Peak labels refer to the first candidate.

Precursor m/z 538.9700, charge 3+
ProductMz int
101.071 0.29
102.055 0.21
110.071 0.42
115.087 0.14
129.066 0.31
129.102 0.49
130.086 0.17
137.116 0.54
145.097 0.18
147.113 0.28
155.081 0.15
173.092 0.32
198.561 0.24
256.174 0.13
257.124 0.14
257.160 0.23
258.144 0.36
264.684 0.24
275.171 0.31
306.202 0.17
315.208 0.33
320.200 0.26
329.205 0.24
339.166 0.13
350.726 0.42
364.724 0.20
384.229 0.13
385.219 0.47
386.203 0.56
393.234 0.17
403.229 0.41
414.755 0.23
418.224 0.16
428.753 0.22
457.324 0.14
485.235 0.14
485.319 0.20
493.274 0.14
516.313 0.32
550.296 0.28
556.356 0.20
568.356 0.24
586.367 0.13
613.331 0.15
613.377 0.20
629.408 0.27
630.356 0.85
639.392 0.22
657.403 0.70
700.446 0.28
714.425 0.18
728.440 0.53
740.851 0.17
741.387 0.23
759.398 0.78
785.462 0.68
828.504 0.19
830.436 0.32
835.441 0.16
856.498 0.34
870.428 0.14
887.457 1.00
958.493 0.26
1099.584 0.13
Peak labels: y1 +K = 147.113 | y2 +Q = 275.171 | y3 +Q = 403.229 | y4 +I = 516.313 | y5 +N = 630.356 | y6 +E = 759.398 | y7 +A = 830.436 | y8 +G = 887.457 | y9 +A = 958.493 | b4 = 485.319 | b5 +T = 586.367 | b6 +A = 657.403 | b6^2 = 329.205 | b7 +A = 728.440 | b7^2 = 364.724 | b8 +G = 785.462 | b8^2 = 393.234 | b9 +A = 856.498 | b9^2 = 428.753 | b10^2 +E = 493.274 | b11 +N = 1099.584 | b11^2 = 550.296 | y1-18 = 129.102 | y1-17 = 130.086 | y2-18 = 257.160 | y2-17 = 258.144 | y3-18 = 385.219 | y3-17 = 386.203 | y5-17 = 613.331 | y6-18 = 741.387 | y8-17 = 870.428 | b5-18 = 568.356 | b6-18 = 639.392 | b6-18^2 = 320.200 | b8-18^2 = 384.229 | a4 = 457.324 | a6 = 629.408 | a7 = 700.446 | a9 = 828.504 | AG internal = 129.066 | TA-28 internal = 145.097 | TA-18 internal = 155.081 | TA internal = 173.092 | QQ internal = 257.124 | ENIQ internal = 485.235 | Q immonium = 101.071 | E immonium = 102.055
Sequences that fit:
1. KRTVTAAGAENIQQK | 99%
Modifications: none
Precursor error: +2.0 ppm
Intensity explained: 78%
Protein: Sister chromatid cohesion protein PDS5 homolog A (PDS5A, Q29RF7)
Precursor neutral mass: 1613.888 Da
Residues whose order the peaks leave open: K1-V4

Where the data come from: Sample origin: Homo sapiens. The sample was digested using trypsin. These are HCD spectra.